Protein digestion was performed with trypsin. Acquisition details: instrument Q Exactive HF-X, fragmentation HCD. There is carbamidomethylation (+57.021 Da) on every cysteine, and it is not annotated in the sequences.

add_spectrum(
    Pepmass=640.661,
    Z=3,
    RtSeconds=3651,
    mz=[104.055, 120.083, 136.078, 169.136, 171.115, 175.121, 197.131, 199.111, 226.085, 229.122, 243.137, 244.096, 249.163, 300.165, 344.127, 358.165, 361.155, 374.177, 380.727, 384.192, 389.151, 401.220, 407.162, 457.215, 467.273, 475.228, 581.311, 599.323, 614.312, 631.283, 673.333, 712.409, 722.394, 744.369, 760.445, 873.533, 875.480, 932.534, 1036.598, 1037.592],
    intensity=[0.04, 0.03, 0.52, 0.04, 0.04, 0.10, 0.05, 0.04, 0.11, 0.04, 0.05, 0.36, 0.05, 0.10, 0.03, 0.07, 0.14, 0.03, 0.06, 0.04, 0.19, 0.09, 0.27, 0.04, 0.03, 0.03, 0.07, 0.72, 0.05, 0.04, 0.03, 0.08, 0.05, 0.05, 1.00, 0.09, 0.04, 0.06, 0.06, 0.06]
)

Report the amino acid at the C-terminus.
The residue is arginine (R).

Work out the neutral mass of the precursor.
Applying (m/z − 1.00728) × 3 yields 1918.961 Da.

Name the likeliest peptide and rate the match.
IDELMAAVDSYIPTPER
Probability: 0.99

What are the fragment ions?
175.121 (y1) | 401.220 (y3) | 599.323 (y5) | 300.165 (y5^2) | 712.409 (y6) | 875.480 (y7) | 229.122 (b2) | 358.165 (b3) | 673.333 (b6) | 744.369 (b7) | 384.192 (y3-NH3) | 581.311 (y5-H2O) | 374.177 (ELM internal) | 104.055 (immonium M) | 136.078 (immonium Y)

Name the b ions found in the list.
b2, b3, b6 and b7.